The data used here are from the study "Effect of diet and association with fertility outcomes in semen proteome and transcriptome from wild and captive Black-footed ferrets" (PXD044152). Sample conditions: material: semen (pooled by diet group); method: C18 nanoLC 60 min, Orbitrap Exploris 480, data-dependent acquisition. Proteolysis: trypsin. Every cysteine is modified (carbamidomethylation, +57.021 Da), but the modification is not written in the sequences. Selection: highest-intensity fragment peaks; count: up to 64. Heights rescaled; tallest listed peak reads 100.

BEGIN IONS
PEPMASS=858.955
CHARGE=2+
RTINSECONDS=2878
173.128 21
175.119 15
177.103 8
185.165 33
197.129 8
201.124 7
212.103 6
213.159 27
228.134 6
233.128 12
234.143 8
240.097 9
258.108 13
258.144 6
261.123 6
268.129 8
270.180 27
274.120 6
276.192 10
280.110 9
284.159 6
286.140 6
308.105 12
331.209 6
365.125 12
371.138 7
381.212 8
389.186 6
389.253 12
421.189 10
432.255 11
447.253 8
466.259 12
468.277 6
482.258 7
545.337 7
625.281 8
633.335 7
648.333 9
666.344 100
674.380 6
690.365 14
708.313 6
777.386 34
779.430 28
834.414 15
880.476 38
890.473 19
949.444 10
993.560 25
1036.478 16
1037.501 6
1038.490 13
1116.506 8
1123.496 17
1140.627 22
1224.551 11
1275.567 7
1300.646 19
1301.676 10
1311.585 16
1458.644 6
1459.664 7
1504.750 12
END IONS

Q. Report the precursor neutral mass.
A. Mass (neutral) 1715.895 Da, computed as (m/z − 1.00728) × 2.

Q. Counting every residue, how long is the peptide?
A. The peptide is 15 residues long.

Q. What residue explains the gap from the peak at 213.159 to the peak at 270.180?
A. The step is 57.021; glycine (G) has residue mass 57.021 and matches it.

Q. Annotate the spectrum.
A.
m/z 234.143: y(2) +SK
m/z 381.212: y(3) +F
m/z 482.258: y(4) +T
m/z 666.344: y(6) +PS
m/z 779.430: y(7) +L
m/z 880.476: y(8) +T
m/z 993.560: y(9) +L
m/z 1140.627: y(10) +F
m/z 1300.646: y(11) +C
m/z 1504.750: y(13) +GF
m/z 213.159: b(2) +VL
m/z 270.180: b(3) +G
m/z 648.333: y(6)-H2O
m/z 185.165: a(2)
m/z 268.129: internal PST-H2O
m/z 280.110: internal FC-CO
m/z 286.140: internal PST
m/z 308.105: internal FC
m/z 365.125: internal GFC
m/z 421.189: internal CFL

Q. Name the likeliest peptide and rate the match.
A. VLGFCFLTLPSTFSK, firm

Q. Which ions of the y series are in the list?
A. y2, y3, y4, y6, y7, y8, y9, y10, y11 and y13.